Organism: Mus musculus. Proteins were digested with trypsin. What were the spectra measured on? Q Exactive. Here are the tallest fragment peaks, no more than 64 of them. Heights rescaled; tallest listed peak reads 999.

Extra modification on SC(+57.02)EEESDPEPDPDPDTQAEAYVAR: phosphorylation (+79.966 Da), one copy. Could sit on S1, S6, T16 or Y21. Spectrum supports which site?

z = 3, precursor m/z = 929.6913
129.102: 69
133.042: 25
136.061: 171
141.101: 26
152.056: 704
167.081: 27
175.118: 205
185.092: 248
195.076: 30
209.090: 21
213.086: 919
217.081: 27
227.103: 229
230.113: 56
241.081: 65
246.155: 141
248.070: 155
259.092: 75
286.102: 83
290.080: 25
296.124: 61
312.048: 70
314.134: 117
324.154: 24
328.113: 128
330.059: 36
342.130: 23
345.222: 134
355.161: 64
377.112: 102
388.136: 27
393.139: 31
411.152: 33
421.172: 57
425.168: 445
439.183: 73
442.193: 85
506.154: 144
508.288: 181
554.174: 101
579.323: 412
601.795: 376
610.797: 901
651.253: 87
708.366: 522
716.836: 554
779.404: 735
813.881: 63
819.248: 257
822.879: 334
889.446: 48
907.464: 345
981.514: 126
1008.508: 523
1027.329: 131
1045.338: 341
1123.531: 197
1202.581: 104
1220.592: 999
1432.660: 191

Localized to S6: SC(+57.02)EEES(+79.97)DPEPDPDPDTQAEAYVAR. Agreement with b2+ at 248.070, b3+ at 377.112 and b4+ at 506.154 is found for S6 but not for S1. The assignment to S6 agrees with y11++ at 610.797, y13++ at 716.836 and y11+ at 1220.592, while the assignment to T16 does not. A fit to y11++ at 610.797, y7+ at 779.404 and y11+ at 1220.592 is obtained with S6 and not with Y21.

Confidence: 0.99
Peak annotations:
m/z 175.12: y1+
m/z 246.16: y2+
m/z 345.22: y3+
m/z 508.29: y4+
m/z 579.32: y5+
m/z 708.37: y6+
m/z 779.40: y7+
m/z 907.46: y8+
m/z 1008.51: y9+
m/z 1123.53: y10+
m/z 1220.59: y11+
m/z 610.80: y11++
m/z 1432.66: y13+
m/z 716.84: y13++
m/z 822.88: y15++
m/z 248.07: b2+
m/z 377.11: b3+
m/z 506.15: b4+
m/z 889.45: y8-H2O+
m/z 1202.58: y11-H2O+
m/z 601.80: y11-H2O++
m/z 813.88: y15-H2O++
m/z 819.25: b7-H3PO4+
m/z 1045.34: b9-H3PO4+
m/z 185.09: int. DP-CO
m/z 209.09: int. PE-H2O
m/z 213.09: int. DP
m/z 217.08: int. DT
m/z 227.10: int. PE
m/z 230.11: int. TQ
m/z 241.08: int. EE-H2O
m/z 259.09: int. EE
m/z 290.08: int. C(+57.02)E
m/z 296.12: int. PDT-H2O
m/z 314.13: int. PDT
m/z 324.15: int. PEP
m/z 328.11: int. DPD
m/z 342.13: int. DPE
m/z 388.14: int. EEE
m/z 425.17: int. PDPD
m/z 439.18: int. DPEP
m/z 442.19: int. PDTQ
m/z 133.04: C(cam) immonium